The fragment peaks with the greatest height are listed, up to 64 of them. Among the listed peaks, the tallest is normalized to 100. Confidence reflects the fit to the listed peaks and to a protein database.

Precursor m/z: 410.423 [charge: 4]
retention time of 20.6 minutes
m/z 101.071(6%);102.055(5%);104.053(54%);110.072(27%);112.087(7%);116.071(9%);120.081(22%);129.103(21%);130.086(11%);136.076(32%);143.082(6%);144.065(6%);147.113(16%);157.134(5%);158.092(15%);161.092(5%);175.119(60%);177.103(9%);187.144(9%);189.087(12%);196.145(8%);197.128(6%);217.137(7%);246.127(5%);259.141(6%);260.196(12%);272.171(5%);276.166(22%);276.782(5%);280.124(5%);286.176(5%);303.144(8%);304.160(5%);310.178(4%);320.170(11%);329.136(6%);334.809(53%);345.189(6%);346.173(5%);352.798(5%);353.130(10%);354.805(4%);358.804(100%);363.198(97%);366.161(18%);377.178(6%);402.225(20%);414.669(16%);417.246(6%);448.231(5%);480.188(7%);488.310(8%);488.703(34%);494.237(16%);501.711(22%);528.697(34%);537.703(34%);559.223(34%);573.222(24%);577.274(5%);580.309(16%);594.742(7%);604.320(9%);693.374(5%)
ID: YRQEVNMDAMSTR plus a calcium ion in place of two protons (+37.947 Da), site not determined (90%)
Measured neutral mass: 1637.663 Da
Fragment ions: {"y1 +R": 175.119, "y2 +T": 276.166, "y3 +S": 363.198, "y4 +M": 494.237, "b2 +YR": 320.170, "b3 +Q": 448.231, "b6(2+) +E(+37.95)VN": 414.669, "b7(2+) +M": 480.188, "b8(2+) +D": 537.703, "b9(2+) +A": 573.222, "y1-17": 158.092, "y2-17": 259.141, "y3-18": 345.189, "y3-17": 346.173, "b2-17": 303.144, "b8-18(2+)": 528.697, "ST-28 internal": 161.092, "ST internal": 189.087, "Imm-Q": 101.071, "Imm-M": 104.053, "Imm-R-17": 112.087, "Imm-Y": 136.076}

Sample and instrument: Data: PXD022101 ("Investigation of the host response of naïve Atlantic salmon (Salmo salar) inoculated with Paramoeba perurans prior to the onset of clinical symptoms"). Sample source (organism): Salmo salar. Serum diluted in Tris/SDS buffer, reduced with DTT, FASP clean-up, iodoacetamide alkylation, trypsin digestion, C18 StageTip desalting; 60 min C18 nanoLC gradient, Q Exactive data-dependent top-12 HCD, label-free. Sample conditions: material: blood serum. Peptides were produced with trypsin as the protease. Spectra were recorded on Q Exactive using HCD fragmentation.